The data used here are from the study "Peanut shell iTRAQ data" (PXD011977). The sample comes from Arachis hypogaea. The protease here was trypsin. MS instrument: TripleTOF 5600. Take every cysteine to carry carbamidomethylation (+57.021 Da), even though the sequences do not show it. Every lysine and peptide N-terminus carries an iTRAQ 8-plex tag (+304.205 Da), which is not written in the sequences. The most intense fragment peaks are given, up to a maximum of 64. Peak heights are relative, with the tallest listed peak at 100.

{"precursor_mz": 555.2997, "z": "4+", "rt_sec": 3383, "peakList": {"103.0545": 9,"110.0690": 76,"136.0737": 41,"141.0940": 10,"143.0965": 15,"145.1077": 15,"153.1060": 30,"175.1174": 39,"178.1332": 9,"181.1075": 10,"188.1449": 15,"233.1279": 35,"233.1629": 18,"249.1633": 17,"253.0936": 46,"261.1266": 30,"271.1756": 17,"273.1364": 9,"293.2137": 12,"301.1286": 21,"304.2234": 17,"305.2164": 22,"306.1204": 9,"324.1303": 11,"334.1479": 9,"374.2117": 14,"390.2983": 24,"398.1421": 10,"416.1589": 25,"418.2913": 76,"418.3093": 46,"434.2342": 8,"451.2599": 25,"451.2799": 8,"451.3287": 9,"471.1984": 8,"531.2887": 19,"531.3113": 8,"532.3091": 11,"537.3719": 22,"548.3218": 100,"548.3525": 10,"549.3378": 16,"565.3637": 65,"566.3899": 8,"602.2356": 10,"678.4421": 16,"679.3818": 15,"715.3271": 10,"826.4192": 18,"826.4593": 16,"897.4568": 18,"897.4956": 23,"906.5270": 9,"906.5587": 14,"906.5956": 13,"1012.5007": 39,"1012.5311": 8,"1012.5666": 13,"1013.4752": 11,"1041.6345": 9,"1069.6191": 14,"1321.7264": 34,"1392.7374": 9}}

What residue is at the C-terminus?
R, arginine.

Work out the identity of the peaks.
175.1174 y(1); 451.2599 y(3); 548.3218 y(4); 826.4192 y(6); 897.4568 y(7); 1012.5007 y(8); 418.2913 b(1); 565.3637 b(2); 678.4421 b(3); 906.5587 b(5); 1069.6191 b(6); 1321.7264 b(8); 1392.7374 b(9); 271.1756 y(2)-NH3; 434.2342 y(3)-NH3; 531.2887 y(4)-NH3; 390.2983 a(1); 537.3719 a(2); 253.0936 internal-HD; 301.1286 internal-YH; 324.1303 internal-HDA; 471.1984 internal-HDAF; 110.0690 immonium H; 136.0737 immonium Y

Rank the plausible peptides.
LFILDYHDAFMPYLR (very high)

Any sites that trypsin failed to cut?
No, none.

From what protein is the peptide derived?
Lipoxygenase (Ahy_A09g045487, A0A445BMH5), residues 433 to 447; the same sequence is also encoded elsewhere (other genes: 4).